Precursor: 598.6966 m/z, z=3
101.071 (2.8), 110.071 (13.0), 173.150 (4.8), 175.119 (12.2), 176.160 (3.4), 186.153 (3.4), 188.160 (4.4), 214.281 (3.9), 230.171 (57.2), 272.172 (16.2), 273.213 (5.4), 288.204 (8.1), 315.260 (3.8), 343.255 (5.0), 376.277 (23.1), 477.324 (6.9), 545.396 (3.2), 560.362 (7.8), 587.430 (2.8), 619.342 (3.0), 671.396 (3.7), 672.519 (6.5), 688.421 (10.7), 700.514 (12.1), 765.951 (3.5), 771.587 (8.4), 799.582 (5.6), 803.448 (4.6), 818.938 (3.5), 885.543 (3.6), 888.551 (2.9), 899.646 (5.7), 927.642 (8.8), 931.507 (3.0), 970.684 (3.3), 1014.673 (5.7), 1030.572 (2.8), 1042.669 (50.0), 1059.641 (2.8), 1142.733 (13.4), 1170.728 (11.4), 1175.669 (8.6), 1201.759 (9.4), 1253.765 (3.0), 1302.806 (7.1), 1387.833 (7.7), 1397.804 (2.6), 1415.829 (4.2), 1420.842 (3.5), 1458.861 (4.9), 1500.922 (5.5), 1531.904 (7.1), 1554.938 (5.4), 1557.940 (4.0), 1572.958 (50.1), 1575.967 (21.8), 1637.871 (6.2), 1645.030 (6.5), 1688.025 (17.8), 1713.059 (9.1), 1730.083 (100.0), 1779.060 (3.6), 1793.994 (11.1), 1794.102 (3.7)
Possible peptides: {"(+229.16)-LK(+229.16)VQDQM(+15.99)TK(+229.16)": "confident, 99%"}
Mods: a TMT 6/10/11-plex tag on the N-terminus, a TMT 6/10/11-plex tag on K2, oxidation on M7 and a TMT 6/10/11-plex tag on K9
Elemental formula: C70[13C]12H143N16[15N]3O22S
Explained intensity: 40%
Bonds covered: 8 of 8
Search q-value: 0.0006
Protein: Nucleoporin p54 (NUP54, Q7Z3B4)
Position in protein: 337-345
Organism: Homo sapiens
Observed mass: 1793.068 Da
Stretches of unproven order: none
Marked peaks:
101.071 (2.8) "immonium Q", 110.071 (13.0) "?", 173.150 (4.8) "?", 175.119 (12.2) "?", 176.160 (3.4) "?", 186.153 (3.4) "?", 188.160 (4.4) "?", 214.281 (3.9) "?", 230.171 (57.2) "cleaved tag", 272.172 (16.2) "?", 273.213 (5.4) "?", 288.204 (8.1) "?", 315.260 (3.8) "a1", 343.255 (5.0) "b1", 376.277 (23.1) "y1", 477.324 (6.9) "y2", 545.396 (3.2) "?", 560.362 (7.8) "y3-64", 587.430 (2.8) "?", 619.342 (3.0) "?", 671.396 (3.7) "?", 672.519 (6.5) "a2", 688.421 (10.7) "y4-64", 700.514 (12.1) "b2", 765.951 (3.5) "?", 771.587 (8.4) "a3", 799.582 (5.6) "b3", 803.448 (4.6) "y5-64", 818.938 (3.5) "?", 885.543 (3.6) "?", 888.551 (2.9) "?", 899.646 (5.7) "a4", 927.642 (8.8) "b4", 931.507 (3.0) "y6-64", 970.684 (3.3) "?", 1014.673 (5.7) "a5", 1030.572 (2.8) "y7-64", 1042.669 (50.0) "b5", 1059.641 (2.8) "?", 1142.733 (13.4) "a6", 1170.728 (11.4) "b6", 1175.669 (8.6) "?", 1201.759 (9.4) "?", 1253.765 (3.0) "b7-64", 1302.806 (7.1) "?", 1387.833 (7.7) "y8-64", 1397.804 (2.6) "?", 1415.829 (4.2) "?", 1420.842 (3.5) "?", 1458.861 (4.9) "?", 1500.922 (5.5) "?", 1531.904 (7.1) "?", 1554.938 (5.4) "?", 1557.940 (4.0) "?", 1572.958 (50.1) "?", 1575.967 (21.8) "?", 1637.871 (6.2) "?", 1645.030 (6.5) "?", 1688.025 (17.8) "?", 1713.059 (9.1) "?", 1730.083 (100.0) "?", 1779.060 (3.6) "?", 1793.994 (11.1) "?", 1794.102 (3.7) "?"

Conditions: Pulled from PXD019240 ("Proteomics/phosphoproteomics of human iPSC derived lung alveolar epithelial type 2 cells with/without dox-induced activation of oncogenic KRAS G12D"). The analysed material came from Homo sapiens. The sample: strain: iPSC line with NKX2-1 GFP and SFTPC tdTomato reporters; material: iPSC-derived alveolar epithelial type 2 cells; genotype: doxycycline-inducible KRAS G12D in AAVS1; extract: whole proteome; tmt mix: doxycycline vs vehicle. For digestion, trypsin was used. Instrument | Q Exactive HF-X. The software merged each recognised isotope cluster into one peak at charge 1.